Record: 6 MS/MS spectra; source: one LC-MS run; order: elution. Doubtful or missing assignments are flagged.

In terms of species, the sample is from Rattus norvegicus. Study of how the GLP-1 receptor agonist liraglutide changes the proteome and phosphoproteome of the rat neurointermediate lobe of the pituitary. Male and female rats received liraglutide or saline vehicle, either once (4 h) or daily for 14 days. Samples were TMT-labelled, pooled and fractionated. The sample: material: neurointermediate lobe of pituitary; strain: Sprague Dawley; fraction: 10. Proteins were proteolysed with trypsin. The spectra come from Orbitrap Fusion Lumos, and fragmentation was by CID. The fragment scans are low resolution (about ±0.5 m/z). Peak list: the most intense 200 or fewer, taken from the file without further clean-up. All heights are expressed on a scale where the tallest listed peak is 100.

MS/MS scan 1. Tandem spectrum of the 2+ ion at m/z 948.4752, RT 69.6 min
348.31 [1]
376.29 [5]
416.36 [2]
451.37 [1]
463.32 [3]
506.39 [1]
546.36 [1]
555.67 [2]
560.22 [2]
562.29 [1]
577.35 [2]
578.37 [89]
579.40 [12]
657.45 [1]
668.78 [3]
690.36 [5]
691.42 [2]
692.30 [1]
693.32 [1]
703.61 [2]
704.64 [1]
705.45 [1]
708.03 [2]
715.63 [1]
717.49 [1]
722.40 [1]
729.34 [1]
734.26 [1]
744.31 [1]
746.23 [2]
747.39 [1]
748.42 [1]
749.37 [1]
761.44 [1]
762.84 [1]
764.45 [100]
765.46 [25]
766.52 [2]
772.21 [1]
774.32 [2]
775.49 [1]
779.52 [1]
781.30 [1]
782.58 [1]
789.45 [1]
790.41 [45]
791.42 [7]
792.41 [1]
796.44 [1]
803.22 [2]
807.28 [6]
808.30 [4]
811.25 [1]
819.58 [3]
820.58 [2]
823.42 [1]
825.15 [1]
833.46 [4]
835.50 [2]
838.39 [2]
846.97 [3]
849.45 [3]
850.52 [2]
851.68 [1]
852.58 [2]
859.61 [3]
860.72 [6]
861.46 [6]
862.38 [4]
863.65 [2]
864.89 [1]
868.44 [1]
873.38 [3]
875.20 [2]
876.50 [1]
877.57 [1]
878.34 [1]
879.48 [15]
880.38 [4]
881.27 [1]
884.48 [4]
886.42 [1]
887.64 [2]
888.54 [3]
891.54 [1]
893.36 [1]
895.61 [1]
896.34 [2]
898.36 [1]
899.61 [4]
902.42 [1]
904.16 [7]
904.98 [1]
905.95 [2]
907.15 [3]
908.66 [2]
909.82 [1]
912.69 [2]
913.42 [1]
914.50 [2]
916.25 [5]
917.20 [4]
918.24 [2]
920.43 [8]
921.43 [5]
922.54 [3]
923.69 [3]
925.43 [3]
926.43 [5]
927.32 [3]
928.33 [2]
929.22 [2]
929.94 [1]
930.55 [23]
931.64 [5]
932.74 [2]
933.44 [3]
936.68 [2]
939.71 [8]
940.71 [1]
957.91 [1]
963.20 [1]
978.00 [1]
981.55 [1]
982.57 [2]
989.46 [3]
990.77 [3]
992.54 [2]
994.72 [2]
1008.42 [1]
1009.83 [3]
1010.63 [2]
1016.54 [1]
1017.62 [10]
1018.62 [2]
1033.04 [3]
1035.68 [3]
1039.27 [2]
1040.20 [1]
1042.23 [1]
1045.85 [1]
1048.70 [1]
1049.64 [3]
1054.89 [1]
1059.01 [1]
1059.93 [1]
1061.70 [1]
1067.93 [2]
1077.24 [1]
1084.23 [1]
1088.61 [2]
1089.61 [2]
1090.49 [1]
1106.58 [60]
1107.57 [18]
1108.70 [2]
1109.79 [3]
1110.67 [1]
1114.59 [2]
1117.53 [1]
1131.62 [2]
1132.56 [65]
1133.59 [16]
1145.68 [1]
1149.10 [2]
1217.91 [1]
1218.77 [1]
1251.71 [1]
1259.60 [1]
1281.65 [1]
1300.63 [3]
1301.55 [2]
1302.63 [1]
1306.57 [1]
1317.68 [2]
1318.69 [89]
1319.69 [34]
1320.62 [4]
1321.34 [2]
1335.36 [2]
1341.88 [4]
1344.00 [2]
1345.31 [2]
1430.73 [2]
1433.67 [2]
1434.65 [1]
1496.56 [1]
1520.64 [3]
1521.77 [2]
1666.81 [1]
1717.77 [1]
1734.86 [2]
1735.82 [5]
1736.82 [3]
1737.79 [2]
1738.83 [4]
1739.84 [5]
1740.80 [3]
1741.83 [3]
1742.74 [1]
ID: (+304.21)-ASDPDGGLN(+0.98)GQLQYR
Confidence: 95%
Molecular formula: C74[13C]7H127N21[15N]2O29
Observed mass: 1894.936 Da
Residues the ladder does not order: P4-D5, G7-L8, G10-Q11, L12-R15
Fragment ions:
mz,ion
376.29,b1
463.32,b2
578.37,b3
579.40,y4
690.36,y5-NH3
691.42,y5-NH3 isotope
764.45,y6
765.46,y6 isotope
790.41,b5
791.42,b5 isotope
879.48,y7
880.38,y7 isotope
1017.62,b8
1018.62,b8 isotope
1049.64,y9
1089.61,y10-NH3
1090.49,y10-NH3 isotope
1106.58,y10
1107.57,y10 isotope
1114.59,b9-H2O
1132.56,b9
1133.59,b9 isotope
1317.68,b11
1318.69,y12
1319.69,y12 isotope
1433.67,y13
1434.65,y13 isotope

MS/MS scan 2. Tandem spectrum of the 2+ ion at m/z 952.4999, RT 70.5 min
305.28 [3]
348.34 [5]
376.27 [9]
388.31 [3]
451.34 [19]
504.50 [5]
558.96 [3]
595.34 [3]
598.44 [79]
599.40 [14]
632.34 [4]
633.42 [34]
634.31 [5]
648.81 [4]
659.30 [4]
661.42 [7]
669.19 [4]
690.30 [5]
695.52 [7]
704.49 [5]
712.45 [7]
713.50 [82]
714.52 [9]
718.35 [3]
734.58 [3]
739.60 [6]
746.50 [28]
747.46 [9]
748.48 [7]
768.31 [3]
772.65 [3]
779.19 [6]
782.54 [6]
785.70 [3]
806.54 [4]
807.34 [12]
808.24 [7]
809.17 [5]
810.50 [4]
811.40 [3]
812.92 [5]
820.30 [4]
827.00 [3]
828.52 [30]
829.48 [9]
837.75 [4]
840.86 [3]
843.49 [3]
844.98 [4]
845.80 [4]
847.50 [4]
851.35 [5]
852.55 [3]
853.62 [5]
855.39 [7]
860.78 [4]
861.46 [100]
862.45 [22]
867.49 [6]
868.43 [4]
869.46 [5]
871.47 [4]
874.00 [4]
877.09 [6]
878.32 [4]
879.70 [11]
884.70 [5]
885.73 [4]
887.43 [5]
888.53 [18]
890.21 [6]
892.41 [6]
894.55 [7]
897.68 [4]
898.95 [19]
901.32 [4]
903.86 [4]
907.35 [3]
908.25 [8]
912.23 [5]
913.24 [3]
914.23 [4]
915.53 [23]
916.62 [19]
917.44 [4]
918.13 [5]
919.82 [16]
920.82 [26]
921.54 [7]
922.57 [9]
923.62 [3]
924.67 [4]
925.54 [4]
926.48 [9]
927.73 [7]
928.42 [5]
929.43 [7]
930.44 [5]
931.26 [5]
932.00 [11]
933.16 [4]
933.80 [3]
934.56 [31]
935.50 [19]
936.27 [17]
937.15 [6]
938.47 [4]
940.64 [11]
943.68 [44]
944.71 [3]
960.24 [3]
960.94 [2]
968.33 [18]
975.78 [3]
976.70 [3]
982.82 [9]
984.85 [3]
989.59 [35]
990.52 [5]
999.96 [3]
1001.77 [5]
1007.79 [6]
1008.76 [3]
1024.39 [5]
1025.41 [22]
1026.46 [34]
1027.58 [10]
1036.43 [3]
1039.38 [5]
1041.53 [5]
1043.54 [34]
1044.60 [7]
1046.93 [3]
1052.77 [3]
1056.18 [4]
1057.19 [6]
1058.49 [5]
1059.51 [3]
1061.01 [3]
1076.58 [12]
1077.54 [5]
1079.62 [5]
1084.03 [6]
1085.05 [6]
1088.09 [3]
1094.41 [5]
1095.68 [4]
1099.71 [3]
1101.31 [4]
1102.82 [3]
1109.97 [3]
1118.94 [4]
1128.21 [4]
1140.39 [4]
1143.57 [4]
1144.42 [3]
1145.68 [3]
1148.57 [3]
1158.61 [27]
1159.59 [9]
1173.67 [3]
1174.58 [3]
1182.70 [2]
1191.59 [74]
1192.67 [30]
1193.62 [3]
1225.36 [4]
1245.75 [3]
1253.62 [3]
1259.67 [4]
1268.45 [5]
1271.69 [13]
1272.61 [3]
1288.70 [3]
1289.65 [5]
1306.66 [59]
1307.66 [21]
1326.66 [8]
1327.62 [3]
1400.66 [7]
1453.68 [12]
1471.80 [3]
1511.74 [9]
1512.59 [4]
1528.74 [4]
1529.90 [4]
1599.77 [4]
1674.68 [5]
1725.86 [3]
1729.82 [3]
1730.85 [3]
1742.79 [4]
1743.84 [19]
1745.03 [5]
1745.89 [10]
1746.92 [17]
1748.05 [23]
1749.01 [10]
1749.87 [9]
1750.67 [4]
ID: (+304.21)-AQEIDQSN(+0.98)DFK(+304.21)
Confidence: 99%
Molecular formula: C70[13C]14H132N16[15N]4O29
Observed mass: 1902.985 Da
Residues the ladder does not order: none
Fragment ions:
mz,ion
348.34,a1
376.27,b1
451.34,y1
598.44,y2
599.40,y2 isotope
633.42,b3
634.31,b3 isotope
713.50,y3
714.52,y3 isotope
746.50,b4
747.46,b4 isotope
810.50,y4-H2O
828.52,y4
829.48,y4 isotope
843.49,b5-H2O
861.46,b5
862.45,b5 isotope
915.53,y5
943.68,precursor-H2O 2+
989.59,b6
990.52,b6 isotope
1043.54,y6
1044.60,y6 isotope
1076.58,b7
1077.54,b7 isotope
1158.61,y7
1159.59,y7 isotope
1173.67,b8-H2O
1191.59,b8
1192.67,b8 isotope
1271.69,y8
1272.61,y8 isotope
1288.70,b9-H2O
1289.65,b9-NH3
1306.66,b9
1307.66,b9 isotope
1400.66,y9
1453.68,b10
1511.74,y10-NH3
1512.59,y10-NH3 isotope
1528.74,y10
1529.90,y10 isotope

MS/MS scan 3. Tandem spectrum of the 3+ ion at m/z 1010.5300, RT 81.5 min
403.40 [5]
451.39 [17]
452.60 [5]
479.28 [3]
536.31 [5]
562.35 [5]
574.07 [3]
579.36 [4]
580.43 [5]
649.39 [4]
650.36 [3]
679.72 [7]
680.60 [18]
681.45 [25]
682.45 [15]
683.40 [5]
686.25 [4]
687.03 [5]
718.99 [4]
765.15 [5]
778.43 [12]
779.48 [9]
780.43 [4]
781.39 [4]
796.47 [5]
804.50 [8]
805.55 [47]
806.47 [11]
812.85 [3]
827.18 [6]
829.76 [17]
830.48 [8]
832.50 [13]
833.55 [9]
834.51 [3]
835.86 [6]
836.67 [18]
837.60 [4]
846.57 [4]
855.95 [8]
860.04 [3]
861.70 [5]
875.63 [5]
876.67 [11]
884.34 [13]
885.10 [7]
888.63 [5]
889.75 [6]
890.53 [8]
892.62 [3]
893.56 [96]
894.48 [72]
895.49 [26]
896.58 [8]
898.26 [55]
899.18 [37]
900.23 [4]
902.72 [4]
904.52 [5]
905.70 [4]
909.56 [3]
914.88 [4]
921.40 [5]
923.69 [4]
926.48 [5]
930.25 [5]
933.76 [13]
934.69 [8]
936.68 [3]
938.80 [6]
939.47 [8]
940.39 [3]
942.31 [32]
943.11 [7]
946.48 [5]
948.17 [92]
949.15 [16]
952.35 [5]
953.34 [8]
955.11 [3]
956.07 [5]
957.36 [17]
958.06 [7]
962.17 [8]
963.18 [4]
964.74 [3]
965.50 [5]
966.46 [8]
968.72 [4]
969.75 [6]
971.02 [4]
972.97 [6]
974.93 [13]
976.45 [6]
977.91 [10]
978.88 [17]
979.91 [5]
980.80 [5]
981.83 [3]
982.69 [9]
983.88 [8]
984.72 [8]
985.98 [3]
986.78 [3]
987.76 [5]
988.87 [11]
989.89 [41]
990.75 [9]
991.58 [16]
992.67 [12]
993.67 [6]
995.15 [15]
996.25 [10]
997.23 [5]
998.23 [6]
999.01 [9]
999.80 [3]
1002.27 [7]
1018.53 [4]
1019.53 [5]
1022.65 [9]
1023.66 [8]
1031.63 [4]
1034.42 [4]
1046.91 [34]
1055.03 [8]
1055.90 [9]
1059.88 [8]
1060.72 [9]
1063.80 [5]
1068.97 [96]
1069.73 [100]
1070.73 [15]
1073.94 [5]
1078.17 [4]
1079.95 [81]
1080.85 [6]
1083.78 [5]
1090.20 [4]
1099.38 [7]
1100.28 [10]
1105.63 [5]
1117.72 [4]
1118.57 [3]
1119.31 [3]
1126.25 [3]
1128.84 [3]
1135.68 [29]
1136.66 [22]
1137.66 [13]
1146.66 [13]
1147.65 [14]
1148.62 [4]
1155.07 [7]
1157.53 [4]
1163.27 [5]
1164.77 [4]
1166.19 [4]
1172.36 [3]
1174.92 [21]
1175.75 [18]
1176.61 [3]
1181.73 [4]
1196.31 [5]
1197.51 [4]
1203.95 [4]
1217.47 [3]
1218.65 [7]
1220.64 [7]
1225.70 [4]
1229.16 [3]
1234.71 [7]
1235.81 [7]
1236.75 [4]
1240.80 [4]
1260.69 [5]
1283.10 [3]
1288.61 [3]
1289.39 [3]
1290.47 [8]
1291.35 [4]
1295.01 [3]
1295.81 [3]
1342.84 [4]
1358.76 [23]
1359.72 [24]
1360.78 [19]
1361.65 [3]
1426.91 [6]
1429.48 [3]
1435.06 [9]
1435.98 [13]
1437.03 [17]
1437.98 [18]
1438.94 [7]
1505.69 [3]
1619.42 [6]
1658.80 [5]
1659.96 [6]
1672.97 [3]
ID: (+304.21)-RELEGEQ(+0.98)PDGLEHVLEPDTEK(+304.21)
Confidence: 65%
Other contenders: (+304.21)-RELEGEQPDGLEHVLEPDTEK(+304.21) selected as M+1, 25%
A deamidated peptide is hard to tell from a heavier isotope of the unmodified one.
Observed mass: 3028.568 Da
Fragment ions (top candidate):
mz,ion
451.39,y1
580.43,y2
680.60,b9 2+
681.45,y3
796.47,y4
804.50,a4
832.50,b4
833.55,b4 isotope
893.56,y5
898.26,b13 2+
942.31,y14 2+
948.17,b14 2+
1018.53,b6
1022.65,y6
1068.97,b16 2+
1135.68,y7
1136.66,y7 isotope
1147.65,b7
1148.62,b7 isotope
1234.71,y8
1290.47,b20 2+
1359.72,b9
1360.78,b9 isotope
1658.80,b12
1659.96,b12 isotope

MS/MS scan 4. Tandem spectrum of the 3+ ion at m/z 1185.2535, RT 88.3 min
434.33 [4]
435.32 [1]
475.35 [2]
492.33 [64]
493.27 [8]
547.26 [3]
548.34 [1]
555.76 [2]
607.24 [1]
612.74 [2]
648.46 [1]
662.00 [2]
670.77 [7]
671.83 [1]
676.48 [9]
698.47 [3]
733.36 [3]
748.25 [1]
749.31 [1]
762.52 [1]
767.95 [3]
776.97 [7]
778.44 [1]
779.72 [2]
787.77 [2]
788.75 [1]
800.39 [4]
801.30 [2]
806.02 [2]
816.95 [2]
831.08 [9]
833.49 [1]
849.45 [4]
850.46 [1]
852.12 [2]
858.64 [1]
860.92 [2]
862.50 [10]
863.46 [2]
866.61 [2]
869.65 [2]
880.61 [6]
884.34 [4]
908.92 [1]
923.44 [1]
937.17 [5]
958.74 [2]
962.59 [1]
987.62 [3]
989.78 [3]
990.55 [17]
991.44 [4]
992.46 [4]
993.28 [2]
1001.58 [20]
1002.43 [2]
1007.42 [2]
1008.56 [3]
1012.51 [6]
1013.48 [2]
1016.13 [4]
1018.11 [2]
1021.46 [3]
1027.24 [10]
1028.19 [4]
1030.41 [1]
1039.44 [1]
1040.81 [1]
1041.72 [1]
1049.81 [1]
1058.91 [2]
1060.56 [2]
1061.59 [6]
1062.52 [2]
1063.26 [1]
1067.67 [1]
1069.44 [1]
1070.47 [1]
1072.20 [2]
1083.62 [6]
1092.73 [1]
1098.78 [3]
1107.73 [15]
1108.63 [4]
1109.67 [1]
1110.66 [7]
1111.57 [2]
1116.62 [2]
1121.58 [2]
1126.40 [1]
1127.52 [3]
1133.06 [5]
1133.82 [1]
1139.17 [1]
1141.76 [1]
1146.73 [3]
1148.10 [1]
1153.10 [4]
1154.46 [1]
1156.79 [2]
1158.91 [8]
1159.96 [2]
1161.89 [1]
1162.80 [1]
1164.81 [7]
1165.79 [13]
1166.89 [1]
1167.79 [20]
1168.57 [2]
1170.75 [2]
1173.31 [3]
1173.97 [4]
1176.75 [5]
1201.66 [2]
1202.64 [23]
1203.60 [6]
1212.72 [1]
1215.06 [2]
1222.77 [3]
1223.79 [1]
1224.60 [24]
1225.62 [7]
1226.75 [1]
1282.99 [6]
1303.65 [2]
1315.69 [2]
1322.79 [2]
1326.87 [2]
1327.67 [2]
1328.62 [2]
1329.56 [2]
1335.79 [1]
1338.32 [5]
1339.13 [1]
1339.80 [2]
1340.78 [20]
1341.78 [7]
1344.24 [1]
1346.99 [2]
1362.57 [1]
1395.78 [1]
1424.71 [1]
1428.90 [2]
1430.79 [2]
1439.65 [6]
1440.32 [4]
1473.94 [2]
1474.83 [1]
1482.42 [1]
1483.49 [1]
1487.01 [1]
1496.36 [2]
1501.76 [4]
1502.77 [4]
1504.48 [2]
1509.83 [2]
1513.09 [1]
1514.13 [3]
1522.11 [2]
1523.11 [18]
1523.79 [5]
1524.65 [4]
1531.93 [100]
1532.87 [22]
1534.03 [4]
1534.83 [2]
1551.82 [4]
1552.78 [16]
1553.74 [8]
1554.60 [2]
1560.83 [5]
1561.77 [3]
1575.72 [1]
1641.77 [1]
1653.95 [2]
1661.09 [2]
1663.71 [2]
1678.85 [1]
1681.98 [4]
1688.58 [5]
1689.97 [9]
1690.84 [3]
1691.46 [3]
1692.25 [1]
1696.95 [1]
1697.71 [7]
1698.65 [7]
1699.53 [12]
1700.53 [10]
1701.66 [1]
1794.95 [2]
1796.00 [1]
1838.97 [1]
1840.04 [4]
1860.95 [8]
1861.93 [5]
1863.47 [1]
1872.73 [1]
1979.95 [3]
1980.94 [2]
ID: no confident match
Observed mass: 3552.739 Da

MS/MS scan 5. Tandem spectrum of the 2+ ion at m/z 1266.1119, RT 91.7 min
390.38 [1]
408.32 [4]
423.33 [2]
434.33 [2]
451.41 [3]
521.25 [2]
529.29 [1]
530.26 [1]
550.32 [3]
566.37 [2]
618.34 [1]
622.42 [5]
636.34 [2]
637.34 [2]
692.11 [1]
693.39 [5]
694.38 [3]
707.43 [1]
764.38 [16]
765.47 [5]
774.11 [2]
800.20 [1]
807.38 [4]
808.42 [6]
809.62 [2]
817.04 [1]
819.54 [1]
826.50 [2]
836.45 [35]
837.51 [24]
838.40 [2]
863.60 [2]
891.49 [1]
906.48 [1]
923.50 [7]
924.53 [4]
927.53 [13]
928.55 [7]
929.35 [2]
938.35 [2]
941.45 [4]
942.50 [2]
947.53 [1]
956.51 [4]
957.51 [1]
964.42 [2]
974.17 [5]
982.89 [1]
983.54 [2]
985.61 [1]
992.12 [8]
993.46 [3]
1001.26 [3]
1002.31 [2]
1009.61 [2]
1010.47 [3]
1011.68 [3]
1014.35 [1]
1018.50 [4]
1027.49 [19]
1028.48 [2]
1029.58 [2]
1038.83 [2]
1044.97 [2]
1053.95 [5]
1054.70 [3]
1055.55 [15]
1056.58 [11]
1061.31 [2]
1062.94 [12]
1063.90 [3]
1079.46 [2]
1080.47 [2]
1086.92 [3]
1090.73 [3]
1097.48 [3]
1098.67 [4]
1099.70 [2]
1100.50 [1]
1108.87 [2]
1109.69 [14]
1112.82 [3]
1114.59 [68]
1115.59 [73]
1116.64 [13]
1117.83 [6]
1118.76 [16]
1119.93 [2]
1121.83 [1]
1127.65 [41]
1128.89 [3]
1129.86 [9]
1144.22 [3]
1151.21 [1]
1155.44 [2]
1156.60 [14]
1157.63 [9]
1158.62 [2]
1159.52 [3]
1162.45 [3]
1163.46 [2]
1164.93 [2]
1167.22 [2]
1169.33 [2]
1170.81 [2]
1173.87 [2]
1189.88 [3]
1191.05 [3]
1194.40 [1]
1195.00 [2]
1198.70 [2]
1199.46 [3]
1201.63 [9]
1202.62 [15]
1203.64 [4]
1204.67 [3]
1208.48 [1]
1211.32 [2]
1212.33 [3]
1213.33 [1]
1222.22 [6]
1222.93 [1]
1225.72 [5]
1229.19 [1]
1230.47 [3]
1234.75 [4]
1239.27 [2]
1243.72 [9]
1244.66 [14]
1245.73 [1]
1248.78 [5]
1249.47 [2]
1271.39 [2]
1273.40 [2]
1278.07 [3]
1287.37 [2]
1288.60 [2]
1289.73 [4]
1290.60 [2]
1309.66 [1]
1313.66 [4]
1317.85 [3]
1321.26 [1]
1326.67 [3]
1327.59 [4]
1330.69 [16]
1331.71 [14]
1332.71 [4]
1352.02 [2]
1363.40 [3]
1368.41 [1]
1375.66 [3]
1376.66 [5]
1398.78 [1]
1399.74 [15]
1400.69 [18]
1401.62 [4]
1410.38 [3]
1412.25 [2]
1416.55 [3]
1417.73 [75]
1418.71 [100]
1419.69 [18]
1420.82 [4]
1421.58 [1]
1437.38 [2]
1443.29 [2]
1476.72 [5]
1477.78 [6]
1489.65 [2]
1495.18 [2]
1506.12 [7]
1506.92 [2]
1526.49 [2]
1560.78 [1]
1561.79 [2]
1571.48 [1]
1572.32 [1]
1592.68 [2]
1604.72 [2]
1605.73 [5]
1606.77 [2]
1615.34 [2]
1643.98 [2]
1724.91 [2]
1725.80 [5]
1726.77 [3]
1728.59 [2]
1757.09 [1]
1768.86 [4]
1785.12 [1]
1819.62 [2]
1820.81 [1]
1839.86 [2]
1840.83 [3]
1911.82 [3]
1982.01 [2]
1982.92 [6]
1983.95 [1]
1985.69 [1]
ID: (+304.21)-ESTAAYQTSSSPPIDAAAAEPY
Confidence: 99%
Molecular formula: C104[13C]7H168N24[15N]2O41
Observed mass: 2530.209 Da
Residues the ladder does not order: S2-T3, P12-I14, D15-A17, E20-Y22
Fragment ions:
mz,ion
408.32,y3
434.33,b1
550.32,y5
622.42,b3
693.39,b4
764.38,b5
765.47,b5 isotope
807.38,y8
927.53,b6
928.55,b6 isotope
1027.49,a7
1055.55,b7
1056.58,b7 isotope
1114.59,y11
1156.60,b8
1157.63,b8 isotope
1201.63,y12
1225.72,b9-H2O
1243.72,b9
1288.60,y13
1313.66,b10-NH3
1330.69,b10
1331.71,b10 isotope
1375.66,y14
1399.74,b11-H2O
1400.69,b11-NH3
1401.62,b11-NH3 isotope
1417.73,b11
1476.72,y15
1477.78,y15 isotope
1604.72,y16
1724.91,b14
1982.01,b17

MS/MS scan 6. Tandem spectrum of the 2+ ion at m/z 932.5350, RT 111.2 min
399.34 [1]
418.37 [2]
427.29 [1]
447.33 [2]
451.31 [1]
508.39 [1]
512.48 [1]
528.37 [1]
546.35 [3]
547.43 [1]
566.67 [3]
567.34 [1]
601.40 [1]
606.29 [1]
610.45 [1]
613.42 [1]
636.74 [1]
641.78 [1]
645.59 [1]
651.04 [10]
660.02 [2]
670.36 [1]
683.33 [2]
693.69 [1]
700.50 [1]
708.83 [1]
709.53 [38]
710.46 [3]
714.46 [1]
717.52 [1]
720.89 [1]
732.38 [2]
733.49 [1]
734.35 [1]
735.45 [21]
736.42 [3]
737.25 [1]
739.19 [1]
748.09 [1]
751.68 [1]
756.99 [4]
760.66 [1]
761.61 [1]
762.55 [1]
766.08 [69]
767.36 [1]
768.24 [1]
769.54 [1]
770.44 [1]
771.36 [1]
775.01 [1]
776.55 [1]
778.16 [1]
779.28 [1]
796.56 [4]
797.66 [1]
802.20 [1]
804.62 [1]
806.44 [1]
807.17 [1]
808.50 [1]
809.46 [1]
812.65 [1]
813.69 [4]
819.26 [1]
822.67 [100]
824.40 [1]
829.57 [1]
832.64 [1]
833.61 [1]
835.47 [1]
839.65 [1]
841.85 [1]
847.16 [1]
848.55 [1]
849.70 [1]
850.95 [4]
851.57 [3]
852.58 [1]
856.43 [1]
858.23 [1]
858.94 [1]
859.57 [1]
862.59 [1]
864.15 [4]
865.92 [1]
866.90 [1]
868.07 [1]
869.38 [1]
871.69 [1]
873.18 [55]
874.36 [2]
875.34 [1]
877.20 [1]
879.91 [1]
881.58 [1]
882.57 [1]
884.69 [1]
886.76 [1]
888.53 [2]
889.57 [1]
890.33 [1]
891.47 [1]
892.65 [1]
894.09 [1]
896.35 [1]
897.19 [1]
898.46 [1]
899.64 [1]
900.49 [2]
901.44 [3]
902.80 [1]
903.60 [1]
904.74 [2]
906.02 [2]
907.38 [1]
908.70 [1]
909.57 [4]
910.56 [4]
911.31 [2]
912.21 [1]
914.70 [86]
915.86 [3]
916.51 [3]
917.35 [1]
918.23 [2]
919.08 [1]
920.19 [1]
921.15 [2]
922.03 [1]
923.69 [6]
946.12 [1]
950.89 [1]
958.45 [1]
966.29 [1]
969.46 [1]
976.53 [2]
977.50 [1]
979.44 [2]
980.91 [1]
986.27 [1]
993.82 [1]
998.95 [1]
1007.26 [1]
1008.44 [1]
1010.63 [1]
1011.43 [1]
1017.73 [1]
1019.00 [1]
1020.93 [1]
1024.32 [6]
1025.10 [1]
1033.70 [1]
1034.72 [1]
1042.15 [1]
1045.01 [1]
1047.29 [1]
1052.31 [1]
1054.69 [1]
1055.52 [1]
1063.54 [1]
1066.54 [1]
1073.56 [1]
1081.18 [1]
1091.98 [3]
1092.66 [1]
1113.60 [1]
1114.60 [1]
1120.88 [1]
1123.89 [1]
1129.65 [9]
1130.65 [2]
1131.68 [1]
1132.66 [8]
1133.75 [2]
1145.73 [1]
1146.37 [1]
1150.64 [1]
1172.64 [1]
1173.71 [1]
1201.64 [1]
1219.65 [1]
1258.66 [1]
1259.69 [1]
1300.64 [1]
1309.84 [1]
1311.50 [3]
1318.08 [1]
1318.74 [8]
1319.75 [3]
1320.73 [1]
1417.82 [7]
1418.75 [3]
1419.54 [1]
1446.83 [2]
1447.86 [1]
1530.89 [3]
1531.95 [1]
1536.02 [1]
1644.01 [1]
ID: (+304.21)-LSTEPGSGVSVVLITT
Confidence: 90%
Molecular formula: C76[13C]7H143N17[15N]2O28
Observed mass: 1863.055 Da
Residues the ladder does not order: S2-E4, P5-V9, S10-V11, I14-T16
Fragment ions:
mz,ion
418.37,b1
546.35,y5
547.43,y5 isotope
732.38,y7
733.49,y7 isotope
735.45,b4
736.42,b4 isotope
923.69,precursor-H2O 2+
1129.65,y12
1130.65,y12 isotope
1132.66,b9
1133.75,b9 isotope
1318.74,b11
1319.75,b11 isotope
1417.82,b12
1418.75,b12 isotope
1530.89,b13
1531.95,b13 isotope